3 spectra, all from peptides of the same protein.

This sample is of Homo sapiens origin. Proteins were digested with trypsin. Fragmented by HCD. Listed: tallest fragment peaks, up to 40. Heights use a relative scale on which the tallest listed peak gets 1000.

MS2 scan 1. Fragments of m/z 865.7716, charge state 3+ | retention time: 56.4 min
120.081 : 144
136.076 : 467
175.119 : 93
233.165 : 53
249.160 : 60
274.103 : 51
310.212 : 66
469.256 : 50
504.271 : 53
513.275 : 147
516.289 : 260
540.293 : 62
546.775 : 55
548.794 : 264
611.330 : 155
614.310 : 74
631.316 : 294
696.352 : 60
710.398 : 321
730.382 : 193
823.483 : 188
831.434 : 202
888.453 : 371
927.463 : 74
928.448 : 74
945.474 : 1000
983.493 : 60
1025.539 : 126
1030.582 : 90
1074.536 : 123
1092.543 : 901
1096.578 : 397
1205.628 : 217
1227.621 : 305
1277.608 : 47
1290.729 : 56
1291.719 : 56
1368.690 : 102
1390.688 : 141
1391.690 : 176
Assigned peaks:
175.119,y1
516.289,y4
631.316,y5
730.382,y6
831.434,y7
888.453,y8
945.474,y9
1092.543,y10
546.775,y10^2
1205.628,y11
1368.690,y12
469.256,b4
540.293,b5
611.330,b6
710.398,b7
823.483,b8
1025.539,b10
513.275,b10^2
1096.578,b11
548.794,b11^2
1227.621,b12
614.310,b12^2
1390.688,b13
927.463,y9-18
928.448,y9-17
1074.536,y10-18
504.271,b10-18^2
233.165,a2
274.103,int(SDA)
120.081,imm. F
136.076,imm. Y
1391.690,b13+i
Best hit: LFHAAAVISDAMYIFGGTVDNNIR
P(correct): 99%

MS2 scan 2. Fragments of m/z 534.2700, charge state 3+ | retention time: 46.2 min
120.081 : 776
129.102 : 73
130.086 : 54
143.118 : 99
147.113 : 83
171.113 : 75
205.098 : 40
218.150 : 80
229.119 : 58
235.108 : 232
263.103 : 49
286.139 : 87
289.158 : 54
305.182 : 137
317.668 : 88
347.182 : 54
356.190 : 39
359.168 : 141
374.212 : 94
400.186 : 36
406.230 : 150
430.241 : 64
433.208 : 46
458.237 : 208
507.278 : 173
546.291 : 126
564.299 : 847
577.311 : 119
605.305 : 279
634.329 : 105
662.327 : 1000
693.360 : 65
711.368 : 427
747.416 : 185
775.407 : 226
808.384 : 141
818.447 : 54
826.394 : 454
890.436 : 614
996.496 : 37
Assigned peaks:
147.113,y1
218.150,y2
305.182,y3
406.230,y4
507.278,y5
564.299,y6
711.368,y7
356.190,y7^2
826.394,y8
996.496,y10
359.168,b3
458.237,b4
605.305,b5
662.327,b6
775.407,b7
890.436,b8
129.102,y1-18
130.086,y1-17
546.291,y6-18
693.360,y7-18
347.182,y7-18^2
808.384,y8-18
430.241,a4
577.311,a5
634.329,a6
747.416,a7
143.118,int(GL-28)
171.113,int(GL)
205.098,int(FG)
229.119,int(LD)
235.108,int(DF-28)
263.103,int(DF)
286.139,int(GLD)
433.208,int(FGLD)
120.081,imm. F
Best hit: SRDVFGLDFGTTSAK
P(correct): 99%

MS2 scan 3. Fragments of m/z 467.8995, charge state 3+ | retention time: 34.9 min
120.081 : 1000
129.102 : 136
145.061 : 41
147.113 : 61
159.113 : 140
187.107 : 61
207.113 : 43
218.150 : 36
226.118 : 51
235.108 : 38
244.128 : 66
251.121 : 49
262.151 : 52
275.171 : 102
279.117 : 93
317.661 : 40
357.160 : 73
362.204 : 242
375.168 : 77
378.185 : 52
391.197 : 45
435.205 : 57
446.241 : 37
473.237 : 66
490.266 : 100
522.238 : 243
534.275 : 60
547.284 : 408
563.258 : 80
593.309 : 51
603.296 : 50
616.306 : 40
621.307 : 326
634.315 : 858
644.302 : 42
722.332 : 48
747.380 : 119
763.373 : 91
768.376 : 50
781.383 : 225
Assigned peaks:
147.113,y1
218.150,y2
275.171,y3
362.204,y4
490.266,y5
547.284,y6
634.315,y7
317.661,y7^2
781.383,y8
391.197,y8^2
244.128,b2
375.168,b3
522.238,b4
621.307,b5
768.376,b6
129.102,y1-18
473.237,y5-17
616.306,y7-18
763.373,y8-18
226.118,b2-18
357.160,b3-18
603.296,b5-18
593.309,a5
145.061,int(SG)
207.113,int(FS-28)
235.108,int(FS)
251.121,int(MF-28)
279.117,int(MF)
378.185,int(MFV)
120.081,imm. F
Best hit: DKMFVFSGQSGAK
P(correct): 99%

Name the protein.
Leucine-zipper-like transcriptional regulator 1 (LZTR1, Q8N653).

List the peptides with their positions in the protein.
DKMFVFSGQSGAK (238-250), SRDVFGLDFGTTSAK (361-375), LFHAAAVISDAMYIFGGTVDNNIR (389-412).

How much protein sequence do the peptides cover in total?
52/840 residues (6%).